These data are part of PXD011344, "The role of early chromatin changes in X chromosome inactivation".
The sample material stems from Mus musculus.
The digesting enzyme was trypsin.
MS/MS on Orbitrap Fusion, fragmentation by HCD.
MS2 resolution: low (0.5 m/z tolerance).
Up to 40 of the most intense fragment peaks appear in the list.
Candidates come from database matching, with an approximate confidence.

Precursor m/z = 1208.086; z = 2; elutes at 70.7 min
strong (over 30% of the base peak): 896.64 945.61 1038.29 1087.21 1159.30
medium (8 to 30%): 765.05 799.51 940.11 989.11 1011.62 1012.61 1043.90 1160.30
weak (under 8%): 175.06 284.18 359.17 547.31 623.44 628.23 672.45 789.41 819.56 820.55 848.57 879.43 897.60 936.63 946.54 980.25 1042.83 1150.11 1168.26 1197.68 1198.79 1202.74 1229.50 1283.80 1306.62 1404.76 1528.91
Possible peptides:
- LEPVSPPS[+79.9663]PPHADPELELAPSR [98%]
Modified residues: phosphorylation on S8 | Theoretical neutral mass: 2414.1519 Da | Bonds covered: 10 of 21 | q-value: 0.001 | Taxon: Mus musculus | Precursor neutral mass: 2414.157 Da | Residues the ladder does not order: L1-E2, P3-V4, P7-S8, P9-H11, A12-D13, P14-L16, E17-A19, P20-S21
Marked peaks:
175.06  y1
359.17  y3
623.44  b6
672.45  y6
765.05  y14(2+)
789.41  b8-98
799.51  y15-98(2+)
936.63  y17-18(2+)
940.11  y18-98(2+)
945.61  y17(2+)
989.11  y18(2+)
1011.62  y9
1012.61  y9 13C
1038.29  y20-98(2+)
1087.21  y20(2+)
1159.30  precursor-98(2+)
1197.68  y11
1198.79  y11 13C
1306.62  b13-98
1404.76  b13
1528.91  y14